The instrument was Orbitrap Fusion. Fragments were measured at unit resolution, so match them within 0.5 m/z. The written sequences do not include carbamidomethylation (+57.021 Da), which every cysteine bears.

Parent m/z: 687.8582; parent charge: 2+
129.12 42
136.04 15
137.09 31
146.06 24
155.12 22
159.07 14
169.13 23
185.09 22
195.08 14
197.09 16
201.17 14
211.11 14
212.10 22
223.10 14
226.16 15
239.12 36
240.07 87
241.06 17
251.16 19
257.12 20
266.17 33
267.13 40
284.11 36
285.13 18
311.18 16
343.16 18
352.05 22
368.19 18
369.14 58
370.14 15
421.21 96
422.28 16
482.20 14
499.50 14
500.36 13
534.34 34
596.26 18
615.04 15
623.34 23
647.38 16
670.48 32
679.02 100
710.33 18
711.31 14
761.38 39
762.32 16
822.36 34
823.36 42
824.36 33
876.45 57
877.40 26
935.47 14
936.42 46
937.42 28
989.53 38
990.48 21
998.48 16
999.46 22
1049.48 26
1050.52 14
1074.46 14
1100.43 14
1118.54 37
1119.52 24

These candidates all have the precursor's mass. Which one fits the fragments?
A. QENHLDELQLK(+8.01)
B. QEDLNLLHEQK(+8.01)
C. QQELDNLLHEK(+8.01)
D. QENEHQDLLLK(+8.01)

C - QQELDNLLHEK(+8.01).

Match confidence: 0.99
Explained peaks:
parent-H2O 2+ 679.02
y3 421.21
b2-NH3 240.07
b3-NH3 369.14
y7 876.45
b8-H2O 936.42
b7-H2O 823.36
y2-NH3 267.13
y6 761.38
y8 989.53
y9 1118.54
y2 284.11
b2-H2O 239.12
y4 534.34
y2-H2O 266.17
y1-H2O 137.09
y7 13C 877.40
y9 13C 1119.52
y1 155.12
y8 13C 990.48
b2 257.12
b6-H2O 710.33
b5-H2O 596.26
b3-H2O 368.19
y5 647.38
y3 13C 422.28
y6 13C 762.32
b3-NH3 13C 370.14
b4-NH3 482.20
b9-NH3 1074.46